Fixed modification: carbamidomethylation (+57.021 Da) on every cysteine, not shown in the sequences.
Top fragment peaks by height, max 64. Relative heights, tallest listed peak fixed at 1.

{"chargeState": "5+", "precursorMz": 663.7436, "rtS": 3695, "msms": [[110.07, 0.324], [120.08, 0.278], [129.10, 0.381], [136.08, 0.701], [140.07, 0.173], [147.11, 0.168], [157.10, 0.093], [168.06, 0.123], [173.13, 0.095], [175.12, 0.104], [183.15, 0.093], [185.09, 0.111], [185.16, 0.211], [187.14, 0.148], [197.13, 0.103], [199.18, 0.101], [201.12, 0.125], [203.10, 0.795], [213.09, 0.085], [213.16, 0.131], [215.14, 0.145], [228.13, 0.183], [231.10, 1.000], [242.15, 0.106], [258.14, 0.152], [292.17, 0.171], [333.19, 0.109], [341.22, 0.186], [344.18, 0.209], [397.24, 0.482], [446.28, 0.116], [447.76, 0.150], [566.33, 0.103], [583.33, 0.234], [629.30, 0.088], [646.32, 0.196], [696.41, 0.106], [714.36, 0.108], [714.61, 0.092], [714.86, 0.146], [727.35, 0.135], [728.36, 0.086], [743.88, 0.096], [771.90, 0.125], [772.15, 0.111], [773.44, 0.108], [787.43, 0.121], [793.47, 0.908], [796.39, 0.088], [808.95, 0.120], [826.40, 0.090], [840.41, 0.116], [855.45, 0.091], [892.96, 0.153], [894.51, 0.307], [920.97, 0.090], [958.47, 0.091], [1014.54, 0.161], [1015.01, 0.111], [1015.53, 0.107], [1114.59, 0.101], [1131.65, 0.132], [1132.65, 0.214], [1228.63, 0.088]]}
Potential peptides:
1. TEIVQLLLQHM[Oxidation]AHPDAATTNGYTPLHISAR: very likely, 90%
Theoretical neutral mass: 3313.6877 Da
Precursor error: -1.8 ppm
Intensity explained: 59%
Backbone bonds with an ion: 12 of 29
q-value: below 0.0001
Observed mass: 3313.682 Da
Residues the ladder does not order: T1-E2, V4-H13, P14-T19, G21-Y22, S28-A29
Peak identities:
mz,ion
231.10,b2
793.47,y7
203.10,a2
136.08,imm. Y
397.24,y7²⁺
110.07,imm. H
894.51,y8
583.33,y5
185.16,int. IV-CO
344.18,b3
341.22,int. IVQ
228.13,int. VQ
292.17,y5²⁺
892.96,y17²⁺
447.76,y8²⁺
213.16,int. IV
201.12,int. IS
446.28,y4
333.19,y3
696.41,y6
242.15,int. QL
175.12,y1
1114.59,y10
173.13,int. IS-CO
1228.63,y11
213.09,b2-H2O

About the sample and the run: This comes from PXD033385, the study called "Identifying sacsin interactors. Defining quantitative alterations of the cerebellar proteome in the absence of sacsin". Species in the dataset: Homo sapiens and Mus musculus. Sample conditions: strain: C57BL/6; material: cerebellum; genotype: Sacs knockout; extract: whole tissue lysate (8 M urea); method: Orbitrap Exploris 480. Digestion was done with trypsin. The experiment used HCD for fragmentation.